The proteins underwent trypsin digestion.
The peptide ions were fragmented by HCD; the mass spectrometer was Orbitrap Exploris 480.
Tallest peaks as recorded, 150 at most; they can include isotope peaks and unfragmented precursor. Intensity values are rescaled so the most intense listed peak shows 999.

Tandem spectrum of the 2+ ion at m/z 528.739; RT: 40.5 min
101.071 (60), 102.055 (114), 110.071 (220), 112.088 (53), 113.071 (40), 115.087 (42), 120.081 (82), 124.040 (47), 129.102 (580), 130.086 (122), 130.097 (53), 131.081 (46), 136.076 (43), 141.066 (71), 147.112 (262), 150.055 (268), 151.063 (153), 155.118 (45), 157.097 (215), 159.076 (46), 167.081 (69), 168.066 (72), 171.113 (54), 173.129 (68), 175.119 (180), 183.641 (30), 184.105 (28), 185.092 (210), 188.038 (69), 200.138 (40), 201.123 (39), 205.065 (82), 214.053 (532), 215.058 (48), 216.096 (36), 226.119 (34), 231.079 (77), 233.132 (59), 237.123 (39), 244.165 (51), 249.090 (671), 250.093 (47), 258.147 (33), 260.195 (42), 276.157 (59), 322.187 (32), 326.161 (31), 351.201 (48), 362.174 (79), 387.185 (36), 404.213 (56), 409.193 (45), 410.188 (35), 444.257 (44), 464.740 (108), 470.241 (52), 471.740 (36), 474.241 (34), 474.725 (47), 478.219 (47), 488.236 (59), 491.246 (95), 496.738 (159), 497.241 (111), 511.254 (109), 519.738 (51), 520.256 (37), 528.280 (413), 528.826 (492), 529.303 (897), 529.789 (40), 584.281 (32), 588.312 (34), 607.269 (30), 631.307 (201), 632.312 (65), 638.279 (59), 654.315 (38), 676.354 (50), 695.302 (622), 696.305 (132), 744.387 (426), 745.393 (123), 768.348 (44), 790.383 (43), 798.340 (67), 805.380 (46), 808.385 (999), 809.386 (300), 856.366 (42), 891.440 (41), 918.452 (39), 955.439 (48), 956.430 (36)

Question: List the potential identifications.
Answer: TM(ox)LGM(ox)SQEK
Match probability: 0.99

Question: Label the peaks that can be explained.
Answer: 101.071 (imm Q), 102.055 (imm E), 129.102 (y1-18), 130.086 (y1-17), 147.112 (y1), 185.092 (b2-64), 231.079 (b2-18), 237.123 (y4-18^2), 249.090 (b2), 250.093 (b2+i), 258.147 (y2-18), 276.157 (y2), 362.174 (b3), 387.185 (y3-17), 404.213 (y3), 478.219 (y8^2), 491.246 (y4), 496.738 (prec-64^2), 497.241 (prec-64^2+i), 519.738 (prec-18^2), 631.307 (y6-64), 632.312 (y6-64+i), 638.279 (y5), 695.302 (y6), 696.305 (y6+i), 744.387 (y7-64), 745.393 (y7-64+i), 790.383 (y7-18), 808.385 (y7), 809.386 (y7+i)

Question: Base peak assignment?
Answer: That's y7 at m/z 808.385, in other words the last 7 residues (LGMSQEK), charge 1+.

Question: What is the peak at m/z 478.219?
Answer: At m/z 478.219 the ion is y8^2, which denotes the last 8 residues (MLGMSQEK), charge 2+.

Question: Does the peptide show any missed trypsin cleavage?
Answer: No, none.